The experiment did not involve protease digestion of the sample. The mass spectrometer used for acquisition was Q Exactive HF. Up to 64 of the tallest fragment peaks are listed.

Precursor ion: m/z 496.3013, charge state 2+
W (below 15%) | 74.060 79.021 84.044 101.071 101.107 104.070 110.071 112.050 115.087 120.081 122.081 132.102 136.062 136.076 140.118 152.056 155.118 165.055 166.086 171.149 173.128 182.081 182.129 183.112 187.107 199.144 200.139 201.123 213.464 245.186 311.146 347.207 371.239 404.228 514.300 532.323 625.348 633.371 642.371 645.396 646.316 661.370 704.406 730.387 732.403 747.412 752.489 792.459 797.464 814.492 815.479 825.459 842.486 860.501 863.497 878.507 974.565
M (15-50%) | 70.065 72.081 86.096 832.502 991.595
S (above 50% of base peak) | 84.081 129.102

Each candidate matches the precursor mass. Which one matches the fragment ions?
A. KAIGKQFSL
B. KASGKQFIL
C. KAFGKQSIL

C fits best. Looking at matched b and y ions, we get 5 for A, 7 for B and 11 for C.

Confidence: 99%
Fragment ions:
* 84.044 = Imm-Q-NH3
* 84.081 = Imm-K-NH3
* 86.096 = Imm-L/I
* 101.071 = Imm-Q
* 101.107 = a1
* 120.081 = Imm-F
* 132.102 = y1
* 182.129 = b2-H2O
* 183.112 = b2-NH3
* 200.139 = b2
* 245.186 = y2
* 347.207 = b3
* 404.228 = b4
* 532.323 = b5
* 642.371 = b6-H2O
* 645.396 = y6
* 730.387 = b7-NH3
* 747.412 = b7
* 792.459 = y7
* 832.502 = a8
* 842.486 = b8-H2O
* 860.501 = b8
* 863.497 = y8
* 991.595 = p